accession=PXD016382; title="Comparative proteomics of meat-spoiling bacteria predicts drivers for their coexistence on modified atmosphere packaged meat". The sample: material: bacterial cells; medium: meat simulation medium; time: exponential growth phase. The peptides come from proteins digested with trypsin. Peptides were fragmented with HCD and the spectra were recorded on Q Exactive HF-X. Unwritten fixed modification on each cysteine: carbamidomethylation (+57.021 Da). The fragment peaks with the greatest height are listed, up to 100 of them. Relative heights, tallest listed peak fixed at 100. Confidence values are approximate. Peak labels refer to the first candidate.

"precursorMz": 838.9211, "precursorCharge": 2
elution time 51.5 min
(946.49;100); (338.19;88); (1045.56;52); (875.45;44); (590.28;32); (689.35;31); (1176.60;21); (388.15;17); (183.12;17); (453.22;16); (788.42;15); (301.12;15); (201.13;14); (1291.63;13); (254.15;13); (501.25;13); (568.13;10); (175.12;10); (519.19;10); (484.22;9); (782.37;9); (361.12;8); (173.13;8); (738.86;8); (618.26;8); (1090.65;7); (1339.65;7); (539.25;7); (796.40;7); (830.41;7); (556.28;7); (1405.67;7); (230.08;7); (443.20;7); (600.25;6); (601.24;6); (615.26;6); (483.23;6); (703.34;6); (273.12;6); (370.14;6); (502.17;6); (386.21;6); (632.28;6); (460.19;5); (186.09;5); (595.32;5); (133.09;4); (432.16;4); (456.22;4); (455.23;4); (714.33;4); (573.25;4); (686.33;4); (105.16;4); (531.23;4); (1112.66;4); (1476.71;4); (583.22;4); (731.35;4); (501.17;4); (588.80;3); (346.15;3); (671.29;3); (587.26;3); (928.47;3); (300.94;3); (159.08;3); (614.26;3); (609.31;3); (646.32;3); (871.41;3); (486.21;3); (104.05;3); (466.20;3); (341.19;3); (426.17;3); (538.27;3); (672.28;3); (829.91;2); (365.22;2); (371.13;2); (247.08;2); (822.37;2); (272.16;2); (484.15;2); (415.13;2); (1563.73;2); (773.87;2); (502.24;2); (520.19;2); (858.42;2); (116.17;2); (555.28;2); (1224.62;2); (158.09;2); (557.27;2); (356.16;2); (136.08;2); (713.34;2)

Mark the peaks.
175.12,y1 +R
338.19,y2 +Y
453.22,y3 +D
590.28,y4 +H
689.35,y5 +V
788.42,y6 +V
875.45,y7 +S
946.49,y8 +A
1045.56,y9 +V
1176.60,y10 +M
588.80,y10++
1291.63,y11 +D
646.32,y11++
1405.67,y12 +N
703.34,y12++
1476.71,y13 +A
738.86,y13++
782.37,y14++ +S
201.13,b2 +IS
272.16,b3 +A
386.21,b4 +N
632.28,b6 +DM
731.35,b7 +V
1224.62,b12
1339.65,b13 +D
158.09,y1-NH3
573.25,y4-NH3
858.42,y7-NH3
928.47,y8-H2O
773.87,y14-NH3++
183.12,b2-H2O
254.15,b3-H2O
483.23,b5-H2O
614.26,b6-H2O
615.26,b6-NH3
713.34,b7-H2O
714.33,b7-NH3
871.41,b9-H2O
173.13,a2
829.91,precursor-H2O++
830.41,precursor-NH3++
159.08,internal-SA
186.09,internal-AN
230.08,internal-ND
247.08,internal-DM
273.12,internal-SAN
301.12,internal-AND
346.15,internal-DMV
361.12,internal-NDM
388.15,internal-SAND
432.16,internal-ANDM
460.19,internal-NDMV
104.05,immonium M
136.08,immonium Y

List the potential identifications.
ISANDMVASVVHDYR
Confidence: high, 99%
Alternatives: -

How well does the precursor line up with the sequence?
A theoretical m/z of 838.9067 puts the error at +17.2 ppm.

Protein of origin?
DNA starvation/stationary phase protection protein (MX635_09865, A0AAW8RF10, Carnobacterium divergens), residues 92 to 106.

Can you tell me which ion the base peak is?
m/z 946.49 represents y8, namely the last 8 residues (ASVVHDYR), charge 1+.

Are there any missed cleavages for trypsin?
No site was missed.